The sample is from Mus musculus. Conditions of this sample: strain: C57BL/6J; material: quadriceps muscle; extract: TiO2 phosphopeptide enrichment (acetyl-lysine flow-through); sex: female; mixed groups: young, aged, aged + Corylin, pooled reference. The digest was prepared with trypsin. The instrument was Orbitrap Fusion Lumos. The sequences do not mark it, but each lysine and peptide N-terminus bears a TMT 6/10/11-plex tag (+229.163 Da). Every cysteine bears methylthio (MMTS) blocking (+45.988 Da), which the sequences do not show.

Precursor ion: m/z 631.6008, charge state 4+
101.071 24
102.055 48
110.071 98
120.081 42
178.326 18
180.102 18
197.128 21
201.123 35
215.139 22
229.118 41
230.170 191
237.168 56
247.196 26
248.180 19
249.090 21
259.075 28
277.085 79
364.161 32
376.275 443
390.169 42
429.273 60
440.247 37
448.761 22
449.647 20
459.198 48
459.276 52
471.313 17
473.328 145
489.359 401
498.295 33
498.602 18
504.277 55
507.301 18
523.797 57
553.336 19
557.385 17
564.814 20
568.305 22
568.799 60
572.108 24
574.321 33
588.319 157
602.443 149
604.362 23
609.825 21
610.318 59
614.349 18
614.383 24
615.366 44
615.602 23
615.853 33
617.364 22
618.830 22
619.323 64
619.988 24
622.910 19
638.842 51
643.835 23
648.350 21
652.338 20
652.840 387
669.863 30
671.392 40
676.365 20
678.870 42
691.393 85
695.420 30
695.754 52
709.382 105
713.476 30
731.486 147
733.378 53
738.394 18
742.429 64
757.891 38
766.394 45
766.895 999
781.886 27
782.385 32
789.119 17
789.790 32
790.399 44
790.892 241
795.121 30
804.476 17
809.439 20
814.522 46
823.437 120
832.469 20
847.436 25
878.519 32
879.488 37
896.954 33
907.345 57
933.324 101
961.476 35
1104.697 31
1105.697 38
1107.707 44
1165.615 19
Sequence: KGSGEEEEIDIM[Oxidation]ELLK
Estimated probability: 99%
Other candidates: none
Modified residues: oxidation on M12
Molecular formula: C101[13C]12H190N21[15N]3O37S
Monoisotopic mass: 2522.3758 Da
Bonds covered: 12 of 15
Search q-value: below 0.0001
Measured neutral mass: 2522.374 Da
Order not fixed by the main ion series: K1-S3, G4-E5
Peak labels: 102.055 imm(E) | 201.123 int(ID-CO) | 229.118 int(ID) | 230.170 cleaved tag | 249.090 int(M[Oxidation]E-CO) | 259.075 int(M[Oxidation]E-H2O) | 277.085 int(M[Oxidation]E) | 376.275 y1 | 390.169 int(IM[Oxidation]E) | 459.276 b5++ | 489.359 y2 | 523.797 b6++ | 588.319 b7++ | 602.443 y3 | 615.602 p-CH4SO++++ | 615.853 p-CH4SO++++ isotope | 643.835 b8-H2O++ | 652.840 b8++ | 709.382 b9++ | 713.476 b3-H2O | 731.486 b3 | 757.891 b10-H2O++ | 766.895 b10++ | 814.522 y5-CH4SO | 823.437 b11++ | 878.519 y5 | 896.954 b12++ | 961.476 b13++